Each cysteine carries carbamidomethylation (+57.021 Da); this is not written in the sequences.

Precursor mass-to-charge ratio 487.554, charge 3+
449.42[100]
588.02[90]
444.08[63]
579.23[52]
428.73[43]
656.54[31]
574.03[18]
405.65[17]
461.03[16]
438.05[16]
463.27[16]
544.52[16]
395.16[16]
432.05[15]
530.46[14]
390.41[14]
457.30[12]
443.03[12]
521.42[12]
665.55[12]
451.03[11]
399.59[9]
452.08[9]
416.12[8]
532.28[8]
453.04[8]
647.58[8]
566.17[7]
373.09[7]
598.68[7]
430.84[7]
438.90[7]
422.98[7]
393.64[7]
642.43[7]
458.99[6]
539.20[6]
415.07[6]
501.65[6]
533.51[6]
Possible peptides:
1. DGRRCGNAISSHM - 90%
Molecular formula: C55H93N23O20S2 | Calculated monoisotopic mass: 1459.6409 Da | Share of listed intensity explained: 43% | Protein: Putative aldehyde dehydrogenase-like protein C9E9.09c (SPAC9E9.09c, O14293) | Observed mass: 1459.640 Da
Peak labels: {"461.03": "y4", "449.42": "y12^3", "444.08": "b8^2", "544.52": "b10^2 +IS", "588.02": "b11^2 +S", "656.54": "b12^2 +H"}

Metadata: Biological source: Schizosaccharomyces pombe OY26. Conditions of this sample: strain: oy26; material: whole cell lysate; extract: in-gel digest with AspN. The enzyme used for digestion was Asp-N. The measurements used LTQ Orbitrap Elite as the mass spectrometer and CID for fragmentation. Expect fragment mass errors of up to 0.5 m/z.